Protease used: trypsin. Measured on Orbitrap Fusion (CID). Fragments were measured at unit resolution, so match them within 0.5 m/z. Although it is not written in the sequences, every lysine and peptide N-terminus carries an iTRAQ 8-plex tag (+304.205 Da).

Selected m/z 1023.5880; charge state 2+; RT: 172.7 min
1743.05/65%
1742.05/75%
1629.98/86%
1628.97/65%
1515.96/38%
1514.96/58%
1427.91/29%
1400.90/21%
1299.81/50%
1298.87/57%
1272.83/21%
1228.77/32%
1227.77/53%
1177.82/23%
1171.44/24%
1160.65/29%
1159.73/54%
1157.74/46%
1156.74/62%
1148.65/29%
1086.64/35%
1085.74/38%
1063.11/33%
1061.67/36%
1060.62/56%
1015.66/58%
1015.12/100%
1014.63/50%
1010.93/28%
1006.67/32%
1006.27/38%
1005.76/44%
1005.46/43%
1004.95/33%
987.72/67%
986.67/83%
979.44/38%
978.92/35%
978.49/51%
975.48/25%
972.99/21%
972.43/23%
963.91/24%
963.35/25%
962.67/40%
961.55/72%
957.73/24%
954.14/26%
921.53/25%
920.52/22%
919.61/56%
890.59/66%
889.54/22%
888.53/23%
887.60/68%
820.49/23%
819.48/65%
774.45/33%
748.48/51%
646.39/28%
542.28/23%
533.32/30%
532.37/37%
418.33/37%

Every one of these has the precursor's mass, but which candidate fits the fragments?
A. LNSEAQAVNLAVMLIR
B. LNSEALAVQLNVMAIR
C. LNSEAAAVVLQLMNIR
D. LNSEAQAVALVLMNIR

Selected: C, LNSEAAAVVLQLMNIR.

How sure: firm, 99%
Ion assignments: {"986.67": "y8", "961.55": "b7", "887.60": "y7", "987.72": "y8 isotope", "890.59": "b6", "1628.97": "y15", "819.48": "b5", "1156.74": "y10", "1514.96": "y14", "1298.87": "y12", "1060.62": "b8", "1159.73": "b9", "1227.77": "y11", "748.48": "b4", "1014.63": "prec-H2O++", "1299.81": "y12 isotope", "1157.74": "y10 isotope", "962.67": "b7 isotope", "1515.96": "y14 isotope", "1085.74": "y9", "532.37": "b2", "418.33": "b1", "1061.67": "b8 isotope", "774.45": "y6", "1228.77": "y11 isotope", "1427.91": "y13", "1160.65": "b9 isotope", "646.39": "y5", "820.49": "b5 isotope", "888.53": "y7 isotope", "1400.90": "b11", "1272.83": "b10"}